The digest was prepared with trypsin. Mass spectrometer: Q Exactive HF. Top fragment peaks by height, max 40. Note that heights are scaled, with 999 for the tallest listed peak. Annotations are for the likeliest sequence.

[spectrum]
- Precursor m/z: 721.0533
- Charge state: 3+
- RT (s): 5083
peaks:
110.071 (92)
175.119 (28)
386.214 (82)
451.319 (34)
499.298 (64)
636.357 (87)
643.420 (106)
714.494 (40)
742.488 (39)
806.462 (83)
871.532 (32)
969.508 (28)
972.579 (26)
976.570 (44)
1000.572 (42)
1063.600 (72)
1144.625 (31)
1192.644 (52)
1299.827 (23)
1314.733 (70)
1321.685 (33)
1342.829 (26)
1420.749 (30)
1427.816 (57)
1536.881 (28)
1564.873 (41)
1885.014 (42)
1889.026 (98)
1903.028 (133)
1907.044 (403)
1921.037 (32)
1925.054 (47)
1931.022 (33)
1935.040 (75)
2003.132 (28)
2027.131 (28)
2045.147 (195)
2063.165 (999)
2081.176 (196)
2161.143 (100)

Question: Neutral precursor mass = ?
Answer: First m/z − 1.00728, then × 3: 2160.138 Da.

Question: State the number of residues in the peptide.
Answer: The peptide has 17 residues.

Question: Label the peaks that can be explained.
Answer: 175.119 (y1 +R), 386.214 (y4 +GPG), 499.298 (y5 +L), 636.357 (y6 +H), 806.462 (y8 +GL), 976.570 (y10 +GL), 1063.600 (y11 +S), 1192.644 (y12 +E), 1321.685 (y13 +E), 1420.749 (y14 +V), 969.508 (b5), 643.420 (b3-H3PO4), 742.488 (b4-H3PO4), 871.532 (b5-H3PO4), 1000.572 (b6-H3PO4), 1144.625 (b8-H3PO4), 1314.733 (b10-H3PO4), 1427.816 (b11-H3PO4), 1564.873 (b12-H3PO4), 2161.143 (p), 110.071 (imm. H)

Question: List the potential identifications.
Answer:
1. [+304.2071]-RLS[+79.9663]VEESGLGLHLGPGR (confidence 0.99)